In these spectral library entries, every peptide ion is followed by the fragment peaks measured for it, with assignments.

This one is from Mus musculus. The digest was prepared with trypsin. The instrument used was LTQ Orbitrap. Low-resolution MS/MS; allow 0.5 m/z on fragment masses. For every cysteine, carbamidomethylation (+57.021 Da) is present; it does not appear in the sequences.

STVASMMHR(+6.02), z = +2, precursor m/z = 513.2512
x: 270.2 | abundance: 19 | ann: b3-H2O; x: 288.2 | abundance: 8 | ann: b3; x: 318.4 | abundance: 15; x: 369.6 | abundance: 14 | ann: y6^2+; x: 380.0 | abundance: 7; x: 410.1 | abundance: 11; x: 419.2 | abundance: 70 | ann: y7^2+; x: 419.8 | abundance: 9
x: 438.8 | abundance: 9; x: 440.6 | abundance: 27; x: 441.4 | abundance: 8; x: 449.3 | abundance: 25 | ann: y3; x: 467.5 | abundance: 9; x: 468.4 | abundance: 7; x: 469.6 | abundance: 9; x: 476.5 | abundance: 69
x: 477.5 | abundance: 48; x: 482.5 | abundance: 6; x: 488.4 | abundance: 12; x: 489.3 | abundance: 16; x: 490.6 | abundance: 10; x: 491.3 | abundance: 9; x: 494.4 | abundance: 16; x: 495.3 | abundance: 41
x: 503.7 | abundance: 100; x: 504.6 | abundance: 95; x: 506.6 | abundance: 7; x: 541.2 | abundance: 8; x: 580.3 | abundance: 28 | ann: y4; x: 666.6 | abundance: 9; x: 667.3 | abundance: 87 | ann: y5; x: 668.3 | abundance: 7 | ann: y5 isotope
x: 672.2 | abundance: 6; x: 690.1 | abundance: 7; x: 738.3 | abundance: 96 | ann: y6; x: 739.4 | abundance: 10 | ann: y6 isotope; x: 759.2 | abundance: 14; x: 760.3 | abundance: 12; x: 837.4 | abundance: 25 | ann: y7; x: 845.3 | abundance: 14 | ann: b8
Certainty: 0.99